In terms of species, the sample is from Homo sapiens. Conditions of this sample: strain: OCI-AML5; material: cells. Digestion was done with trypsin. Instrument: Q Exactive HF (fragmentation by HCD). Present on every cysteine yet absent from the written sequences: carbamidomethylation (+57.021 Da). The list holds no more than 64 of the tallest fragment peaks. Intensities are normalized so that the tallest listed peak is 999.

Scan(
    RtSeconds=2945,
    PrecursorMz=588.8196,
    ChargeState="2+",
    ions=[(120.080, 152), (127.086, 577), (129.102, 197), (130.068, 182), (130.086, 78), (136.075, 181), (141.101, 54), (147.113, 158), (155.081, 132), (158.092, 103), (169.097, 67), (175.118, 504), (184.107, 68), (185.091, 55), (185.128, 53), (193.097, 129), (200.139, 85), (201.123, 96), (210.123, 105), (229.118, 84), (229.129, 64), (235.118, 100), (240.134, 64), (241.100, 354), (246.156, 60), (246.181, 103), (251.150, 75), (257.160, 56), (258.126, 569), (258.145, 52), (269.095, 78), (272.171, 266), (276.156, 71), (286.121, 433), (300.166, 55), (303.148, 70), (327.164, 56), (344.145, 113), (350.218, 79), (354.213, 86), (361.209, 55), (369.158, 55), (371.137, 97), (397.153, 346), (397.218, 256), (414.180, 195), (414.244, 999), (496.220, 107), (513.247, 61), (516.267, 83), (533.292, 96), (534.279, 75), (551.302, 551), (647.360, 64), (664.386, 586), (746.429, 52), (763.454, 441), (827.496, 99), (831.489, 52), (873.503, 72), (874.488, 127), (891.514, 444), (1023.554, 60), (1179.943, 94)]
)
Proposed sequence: [Delta:H(2)C(2)]-QMQVLHPAAR
Estimated confidence: 90%
PTMs: an acetaldehyde adduct on the N-terminus | Backbone bonds with an ion: 8 of 9 | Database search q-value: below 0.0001 | Protein: T-complex protein 1 subunit delta (CCT4, P50991) | Taxon: Homo sapiens | Observed mass: 1175.625 Da | Order not shown by the fragments: P7-A8
Fragment annotation: 127.086: a1 | 141.101: int PA-CO | 155.081: b1 | 158.092: y1-NH3 | 169.097: int PA | 175.118: y1 | 229.129: y2-NH3 | 235.118: int HP | 240.134: int PAA | 246.156: y2 | 251.150: int LH | 258.126: a2 | 269.095: b2-NH3 | 276.156: y5^2 | 286.121: b2 | 300.166: y3-NH3 | 350.218: int VLH | 397.153: b3-NH3 | 397.218: y4-NH3 | 414.180: b3 | 414.244: y4 | 496.220: b4-NH3 | 513.247: b4 | 534.279: y5-NH3 | 551.302: y5 | 647.360: y6-NH3 | 664.386: y6 | 746.429: y7-NH3 | 763.454: y7 | 874.488: y8-NH3 | 891.514: y8